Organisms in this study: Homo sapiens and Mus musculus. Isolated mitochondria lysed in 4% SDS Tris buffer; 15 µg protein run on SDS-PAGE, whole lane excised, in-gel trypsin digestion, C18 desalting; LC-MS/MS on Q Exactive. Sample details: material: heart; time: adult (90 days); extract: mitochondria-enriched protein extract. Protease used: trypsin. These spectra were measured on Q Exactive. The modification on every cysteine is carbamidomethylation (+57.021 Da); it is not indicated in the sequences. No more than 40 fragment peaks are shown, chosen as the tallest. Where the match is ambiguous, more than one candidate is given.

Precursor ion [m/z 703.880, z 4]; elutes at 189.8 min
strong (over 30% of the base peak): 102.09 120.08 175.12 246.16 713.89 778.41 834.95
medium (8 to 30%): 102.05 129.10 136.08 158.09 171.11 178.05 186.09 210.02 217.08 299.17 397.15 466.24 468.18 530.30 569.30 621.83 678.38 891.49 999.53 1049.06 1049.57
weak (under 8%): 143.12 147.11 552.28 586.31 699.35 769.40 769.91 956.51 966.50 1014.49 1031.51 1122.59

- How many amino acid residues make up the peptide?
  The peptide is 25 residues long.

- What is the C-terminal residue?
  Residue: arginine (R).

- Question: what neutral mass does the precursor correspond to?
  2811.491 Da; that is (m/z − 1.00728) times 4.

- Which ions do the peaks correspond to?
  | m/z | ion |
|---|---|
| 175.12 | y1 +R |
| 530.30 | y4 +QQV |
| 586.31 | y9++ |
| 621.83 | y10++ +A |
| 678.38 | y11++ +L |
| 713.89 | y12++ +A |
| 778.41 | y13++ +E |
| 834.95 | y14++ +L |
| 891.49 | y15++ +L |
| 999.53 | y17++ +SE |
| 1049.06 | y18++ +V |
| 1122.59 | y19++ +F |
| 186.09 | b2 +NA |
| 299.17 | b3 +L |
| 569.30 | b6 +GNV |
| 1031.51 | b10 |
| 769.40 | y13-H2O++ |
| 552.28 | b6-NH3 |
| 699.35 | b7-NH3 |
| 1014.49 | b10-NH3 |
| 158.09 | a2 |
| 143.12 | LG-CO internal |
| 171.11 | LG internal |
| 217.08 | SE internal |
| 102.05 | imm. E |
| 120.08 | imm. F |
| 769.91 | y13-H2O++ M+1 |
| 1049.57 | y18++ M+1 |

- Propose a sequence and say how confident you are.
  NALGNVFVSELLEALAQLREDQQVR, probability 99%

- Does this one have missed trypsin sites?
  The number of missed sites is 1: after R19.

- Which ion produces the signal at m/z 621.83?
  The ion observed at m/z 621.83 is y10++. It represents the last 10 residues (AQLREDQQVR), charge 2+.